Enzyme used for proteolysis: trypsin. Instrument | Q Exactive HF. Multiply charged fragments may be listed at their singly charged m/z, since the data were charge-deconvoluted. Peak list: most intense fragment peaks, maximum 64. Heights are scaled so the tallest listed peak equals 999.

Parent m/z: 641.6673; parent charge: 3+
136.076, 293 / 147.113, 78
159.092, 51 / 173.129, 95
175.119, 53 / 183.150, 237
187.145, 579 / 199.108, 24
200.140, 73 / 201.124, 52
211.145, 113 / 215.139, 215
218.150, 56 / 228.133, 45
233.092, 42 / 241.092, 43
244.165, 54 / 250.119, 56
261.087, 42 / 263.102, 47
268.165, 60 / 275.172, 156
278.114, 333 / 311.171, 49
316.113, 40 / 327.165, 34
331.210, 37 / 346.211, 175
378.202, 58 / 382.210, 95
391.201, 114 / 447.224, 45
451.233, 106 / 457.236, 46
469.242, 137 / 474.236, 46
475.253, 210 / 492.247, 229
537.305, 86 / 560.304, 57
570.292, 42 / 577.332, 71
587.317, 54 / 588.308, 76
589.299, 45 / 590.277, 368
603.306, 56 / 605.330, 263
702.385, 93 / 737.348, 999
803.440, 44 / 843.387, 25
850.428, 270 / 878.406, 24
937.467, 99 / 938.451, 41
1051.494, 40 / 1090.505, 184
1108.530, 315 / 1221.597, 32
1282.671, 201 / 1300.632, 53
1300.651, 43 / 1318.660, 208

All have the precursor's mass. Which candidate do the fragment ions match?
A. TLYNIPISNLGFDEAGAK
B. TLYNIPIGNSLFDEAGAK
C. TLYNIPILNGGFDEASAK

Answer: B

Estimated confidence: 0.99
Marked peaks: {"136.076": "imm(Y)", "147.113": "y1+", "183.150": "internal IP-CO", "187.145": "a2+", "200.140": "y2-H2O+", "201.124": "y2-NH3+", "211.145": "internal IP", "215.139": "b2+", "218.150": "y2+", "228.133": "internal NI", "250.119": "internal YN-CO", "263.102": "internal FD", "268.165": "internal PIG", "275.172": "y3+", "278.114": "internal YN", "316.113": "internal DEA", "346.211": "y4+", "378.202": "b3+", "382.210": "internal PIGN", "391.201": "internal LYN", "457.236": "y5-H2O+", "469.242": "y9++", "474.236": "b4-H2O+", "475.253": "y5+", "492.247": "b4+", "570.292": "y16+++", "577.332": "a5+", "587.317": "b5-H2O+", "588.308": "b5-NH3+", "590.277": "y6+", "605.330": "b5+", "702.385": "b6+", "737.348": "y7+", "850.428": "y8+", "937.467": "y9+", "1051.494": "y10+", "1090.505": "y11-H2O+", "1108.530": "y11+", "1300.651": "y13-H2O+", "1318.660": "y13+"}